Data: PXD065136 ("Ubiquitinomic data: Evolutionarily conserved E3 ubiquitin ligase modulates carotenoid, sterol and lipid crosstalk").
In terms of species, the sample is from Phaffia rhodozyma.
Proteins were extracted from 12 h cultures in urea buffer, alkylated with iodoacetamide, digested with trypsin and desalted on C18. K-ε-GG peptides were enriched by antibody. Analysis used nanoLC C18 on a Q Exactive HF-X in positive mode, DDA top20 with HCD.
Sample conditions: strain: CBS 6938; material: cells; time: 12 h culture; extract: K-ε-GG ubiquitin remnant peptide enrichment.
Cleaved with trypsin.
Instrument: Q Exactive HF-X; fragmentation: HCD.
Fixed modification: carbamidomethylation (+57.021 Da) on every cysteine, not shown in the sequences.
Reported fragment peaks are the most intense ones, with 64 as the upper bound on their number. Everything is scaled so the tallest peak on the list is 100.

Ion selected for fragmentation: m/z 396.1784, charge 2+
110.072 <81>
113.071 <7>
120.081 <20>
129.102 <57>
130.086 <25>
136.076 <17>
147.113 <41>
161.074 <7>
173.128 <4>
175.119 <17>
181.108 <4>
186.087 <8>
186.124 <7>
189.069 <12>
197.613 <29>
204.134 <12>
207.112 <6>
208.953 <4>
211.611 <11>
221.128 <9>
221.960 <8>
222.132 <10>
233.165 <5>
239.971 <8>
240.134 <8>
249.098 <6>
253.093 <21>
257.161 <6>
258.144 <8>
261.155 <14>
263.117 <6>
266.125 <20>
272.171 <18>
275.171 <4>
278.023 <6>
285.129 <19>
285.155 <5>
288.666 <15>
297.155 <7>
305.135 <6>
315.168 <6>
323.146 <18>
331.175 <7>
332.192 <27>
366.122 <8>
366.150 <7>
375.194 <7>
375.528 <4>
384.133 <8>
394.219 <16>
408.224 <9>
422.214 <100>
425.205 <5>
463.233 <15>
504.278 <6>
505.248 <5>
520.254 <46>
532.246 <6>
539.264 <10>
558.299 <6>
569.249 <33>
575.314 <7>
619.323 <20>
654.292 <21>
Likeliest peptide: HDMFGGK
Estimated confidence: 99%
Could also be: none in contention
Modifications: none | Molecular formula: C34H50N10O10S | Calculated mass: 790.3432 Da | Matched intensity: 34% | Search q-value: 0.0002
Annotated peaks: 110.072: imm. H; 120.081: imm. F; 129.102: y1-H2O; 130.086: y1-NH3; 147.113: y1; 186.124: y2-H2O; 204.134: y2; 253.093: b2; 261.155: y3; 366.122: b3-H2O; 384.133: b3; 408.224: y4; 539.264: y5; 654.292: y6